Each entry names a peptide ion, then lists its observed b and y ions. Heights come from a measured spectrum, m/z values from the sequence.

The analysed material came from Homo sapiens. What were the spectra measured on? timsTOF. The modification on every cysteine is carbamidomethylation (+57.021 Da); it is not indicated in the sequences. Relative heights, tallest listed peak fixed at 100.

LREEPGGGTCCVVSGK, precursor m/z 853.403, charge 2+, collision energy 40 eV
270.192	75	b2+
291.166	61	y3+
390.235	75	y4+
399.235	100	b3+
528.278	36	b4+
625.330	51	b5+
739.373	63	b7+
796.395	36	b8+
809.364	47	y7+
1316.572	19	b12+

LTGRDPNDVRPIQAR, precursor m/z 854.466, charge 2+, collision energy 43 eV
428.262	100	b4+
543.289	41	b5+
584.352	79	y5+
839.521	54	y7+
869.411	40	b8+
954.548	8	y8+
1124.581	34	b10+
1165.644	71	y10+

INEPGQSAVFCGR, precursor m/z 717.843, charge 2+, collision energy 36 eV
228.134	50	b2+
357.177	64	b3+
511.251	79	b5+
539.240	100	y4+
638.308	50	y5+
639.310	58	b6+
709.345	49	y6+
796.377	31	y7+
797.379	57	b8+
924.436	46	y8+
981.457	48	y9+
1078.510	50	y10+
1207.552	77	y11+
1260.568	9	b12+

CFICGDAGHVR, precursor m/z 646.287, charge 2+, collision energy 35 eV
308.106	94	b2+
421.190	48	b3+
468.268	91	y4+
539.305	55	y5+
654.332	33	y6+
711.353	68	y7+
753.269	15	b6+
871.384	100	y8+
984.468	30	y9+

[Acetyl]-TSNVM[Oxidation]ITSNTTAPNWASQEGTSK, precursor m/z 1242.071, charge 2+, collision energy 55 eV
345.140	86	b3+
521.257	30	y5+
1107.499	47	b10+
1107.506	53	y10+
1275.596	100	y12+
1376.644	51	y13+

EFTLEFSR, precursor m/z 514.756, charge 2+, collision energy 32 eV
409.219	48	y3+
491.250	12	b4+
538.262	100	y4+
620.293	2	b5+
651.346	53	y5+
752.394	73	y6+
767.361	11	b6+
899.462	12	y7+

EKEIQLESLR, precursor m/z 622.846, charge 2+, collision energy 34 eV
258.145	87	b2+
375.235	94	y3+
387.187	60	b3+
504.278	53	y4+
617.362	46	y5+
745.420	100	y6+
858.504	34	y7+
987.547	74	y8+

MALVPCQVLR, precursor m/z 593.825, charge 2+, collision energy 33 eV
288.203	100	y2+
515.330	39	y4+
675.361	45	y5+
772.413	45	y6+
871.482	53	y7+
984.566	41	y8+
1055.603	33	y9+

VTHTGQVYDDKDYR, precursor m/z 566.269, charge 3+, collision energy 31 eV
338.182	71	y2+
348.669	49	y5++
406.183	63	y6++
453.209	41	y3+
487.714	36	y7++
496.251	28	b5+
537.249	49	y8++
558.751	8	b10++
581.304	44	y4+
601.278	28	y9++
624.310	38	b6+
629.789	38	y10++
680.312	100	y11++
696.331	31	y5+
723.378	18	b7+
748.842	53	y12++
811.358	11	y6+
974.421	42	y7+
1001.469	24	b9+

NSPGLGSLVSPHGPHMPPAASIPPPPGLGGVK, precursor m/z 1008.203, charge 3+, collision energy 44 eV
459.774	100	y10++
724.435	19	y8+
727.922	53	y16++
821.488	32	y9+
918.541	74	y10+
1007.538	6	y21++
1009.531	52	b11+
1053.033	35	b22++
1357.784	41	y15+

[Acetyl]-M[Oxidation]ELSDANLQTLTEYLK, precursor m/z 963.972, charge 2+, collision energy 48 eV
319.096	100	b2+
423.260	59	y3+
432.180	68	b3+
519.212	33	b4+
634.239	74	b5+
653.350	47	y5+
705.276	54	b6+
766.435	80	y6+
867.482	47	y7+
932.403	66	b8+
995.541	52	y8+
1108.625	74	y9+
1408.732	51	y12+
1495.764	57	y13+

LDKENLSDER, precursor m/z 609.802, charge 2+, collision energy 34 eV
304.162	45	y2+
486.256	100	b4+
506.221	42	y4+
600.299	35	b5+
619.305	45	y5+
713.383	34	b6+
733.348	34	y6+
862.390	42	y7+
915.442	9	b8+
990.485	29	y8+
1044.484	46	b9+
1105.512	44	y9+

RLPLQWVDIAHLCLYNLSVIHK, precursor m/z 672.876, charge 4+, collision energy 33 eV
284.172	35	y2+
348.724	39	y6++
367.245	32	b3+
397.256	25	y3+
480.329	23	b4+
496.324	25	y4+
583.356	53	y5+
608.388	100	b5+
696.440	36	y6+
748.906	20	y12++
784.424	33	y13++
794.467	58	b6+
801.932	43	b13++
810.483	21	y7+
858.474	36	b14++
898.480	29	y15++
940.006	28	b15++
948.014	14	y16++
973.547	27	y8+
997.027	15	b16++
1008.562	23	b8+
1041.054	38	y17++
1086.631	13	y9+
1246.661	5	y10+